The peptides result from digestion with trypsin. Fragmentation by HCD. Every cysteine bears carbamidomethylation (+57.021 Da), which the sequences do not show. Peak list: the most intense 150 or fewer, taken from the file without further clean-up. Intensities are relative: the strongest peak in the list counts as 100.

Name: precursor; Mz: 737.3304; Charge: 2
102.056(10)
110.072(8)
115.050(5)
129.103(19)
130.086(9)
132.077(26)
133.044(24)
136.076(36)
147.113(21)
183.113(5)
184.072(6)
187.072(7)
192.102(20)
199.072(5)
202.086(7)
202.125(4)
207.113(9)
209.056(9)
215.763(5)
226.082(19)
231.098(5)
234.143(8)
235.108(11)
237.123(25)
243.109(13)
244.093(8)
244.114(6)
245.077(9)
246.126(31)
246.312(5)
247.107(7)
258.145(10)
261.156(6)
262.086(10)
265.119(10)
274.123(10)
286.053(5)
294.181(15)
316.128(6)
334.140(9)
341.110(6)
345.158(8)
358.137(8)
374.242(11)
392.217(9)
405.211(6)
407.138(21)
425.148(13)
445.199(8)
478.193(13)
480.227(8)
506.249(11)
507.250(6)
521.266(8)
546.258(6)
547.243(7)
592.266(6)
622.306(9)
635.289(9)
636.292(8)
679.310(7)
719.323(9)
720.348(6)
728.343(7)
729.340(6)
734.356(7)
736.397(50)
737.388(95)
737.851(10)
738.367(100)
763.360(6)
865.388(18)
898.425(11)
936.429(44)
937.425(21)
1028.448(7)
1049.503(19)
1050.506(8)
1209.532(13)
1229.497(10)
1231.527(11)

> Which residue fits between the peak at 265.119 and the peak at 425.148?
Difference 160.029, in line with cysteine (C) with carbamidomethylation (residue mass 160.031).

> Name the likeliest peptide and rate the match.
YTCIAENTEGTSK
Reliability: 99%
Not ruled out: none close

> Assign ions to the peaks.
immonium E	102.056
y1-H2O	129.103
y1-NH3	130.086
immonium C(cam)	133.044
immonium Y	136.076
y1	147.113
y2	234.143
a2	237.123
b2-H2O	247.107
b2	265.119
internal-CIA	345.158
y4	392.217
b3-H2O	407.138
b3	425.148
y6	622.306
y7-NH3	719.323
y8	865.388
y9	936.429
y9+i	937.425
y10	1049.503
y10+i	1050.506
y11	1209.532
Probable second peptide in the scan: NQDSEYVETEEK, 2+, precursor 735.82. Ions: b2 243.109, b3 358.137, y4 506.249, y5 635.289, y6 734.356